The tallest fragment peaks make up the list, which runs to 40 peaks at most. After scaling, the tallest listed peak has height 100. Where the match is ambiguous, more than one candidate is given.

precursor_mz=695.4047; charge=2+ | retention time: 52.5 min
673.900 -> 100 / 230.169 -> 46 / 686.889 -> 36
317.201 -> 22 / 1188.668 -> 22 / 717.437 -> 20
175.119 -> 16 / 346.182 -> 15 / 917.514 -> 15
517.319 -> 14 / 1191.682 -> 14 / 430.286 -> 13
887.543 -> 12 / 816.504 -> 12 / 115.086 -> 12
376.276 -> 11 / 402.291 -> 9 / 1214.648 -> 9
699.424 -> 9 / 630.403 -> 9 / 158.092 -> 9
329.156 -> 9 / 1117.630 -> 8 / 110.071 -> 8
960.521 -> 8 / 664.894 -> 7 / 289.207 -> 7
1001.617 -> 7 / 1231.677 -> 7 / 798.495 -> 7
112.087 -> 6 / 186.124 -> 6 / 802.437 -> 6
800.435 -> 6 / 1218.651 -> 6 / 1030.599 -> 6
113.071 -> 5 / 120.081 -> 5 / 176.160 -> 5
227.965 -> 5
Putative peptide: (tmt)-SISISVAR(cit)GGGR
Probability: 90%
Modifications: a TMT 6/10/11-plex tag on the N-terminus and citrullination on R8; Mass error: +0.7 ppm; Explained intensity: 51%; Organism: Homo sapiens; Order taken from the database: none
Fragment matches:
ion	m/z
y1	175.119
y4	346.182
y10	960.521
b1	317.201
b2	430.286
b3	517.319
b4	630.403
b5	717.437
b6	816.504
b7	887.543
y1-NH3	158.092
y4-NH3	329.156
b5-H2O	699.424
b6-H2O	798.495
a1	289.207
a2	402.291
precursor-NH3(2+)	686.889
R-NH3 immonium	112.087
intact tag	230.169

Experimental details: The sample was prepared from Drosophila melanogaster. Sample details: material: embryos; time: 18-24 h after egg laying; extract: anti-HA immunoprecipitation; mixed conditions: BRWD3-HA IP and Oregon-R control IP, 3 replicates each. Cleavage enzyme: trypsin. Which instrument and fragmentation? Orbitrap Fusion and HCD.